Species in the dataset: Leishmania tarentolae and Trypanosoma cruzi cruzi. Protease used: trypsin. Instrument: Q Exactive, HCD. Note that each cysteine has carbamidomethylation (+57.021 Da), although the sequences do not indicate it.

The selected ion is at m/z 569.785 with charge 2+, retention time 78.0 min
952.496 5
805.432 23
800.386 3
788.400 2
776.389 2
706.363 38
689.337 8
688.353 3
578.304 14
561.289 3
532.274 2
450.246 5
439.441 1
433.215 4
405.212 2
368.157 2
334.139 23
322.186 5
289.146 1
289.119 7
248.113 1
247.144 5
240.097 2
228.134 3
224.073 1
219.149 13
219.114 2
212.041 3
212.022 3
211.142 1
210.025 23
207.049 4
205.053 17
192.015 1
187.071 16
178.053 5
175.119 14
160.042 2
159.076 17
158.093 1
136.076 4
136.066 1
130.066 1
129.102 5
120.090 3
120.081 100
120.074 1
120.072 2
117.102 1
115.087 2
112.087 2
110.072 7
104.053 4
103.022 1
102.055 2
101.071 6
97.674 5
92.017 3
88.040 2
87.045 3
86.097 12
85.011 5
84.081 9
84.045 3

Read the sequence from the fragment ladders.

The 2+ precursor at m/z 569.785 corresponds to a neutral mass of 1137.555 Da.

y series, read from the C-terminus, beginning at water plus a proton (19.018):
y1 175.119: +156.101 = R
y2 322.186: +147.067 = F
y3 450.246: +128.060 = Q
y4 578.304: +128.058 = Q
y5 706.363: +128.059 = Q
y6 805.432: +99.069 = V
y7 952.496: +147.064 = F
Subtracting the last y ion from MH+: 186.07 = a gap, perhaps W, or A + D, or E + G

The b ions, taken from the N-terminus, build up from a proton (1.007):
b 187.071: +186.064 = a gap, perhaps W, or A + D, or E + G
b 334.139: +147.068 = F

Putting the steps together: {186.064}FVQQQFR. This is not a full sequence.

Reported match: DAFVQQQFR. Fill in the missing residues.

DA accounts for the 186.064 gap (calc. 186.064).
Total: 1137.557 Da calculated, 1137.555 Da from the precursor.

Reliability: near certain, 99%
Identified fragments:
175.119  y1
322.186  y2
450.246  y3
578.304  y4
706.363  y5
805.432  y6
952.496  y7
187.071  b2
334.139  b3
158.093  y1-NH3
788.400  y6-NH3
88.040  a1
159.076  a2
219.114  int. AF
219.149  int. FV-CO
228.134  int. VQ
247.144  int. FV
84.045  Q-NH3 immonium
101.071  Q immonium
112.087  R-NH3 immonium
120.081  F immonium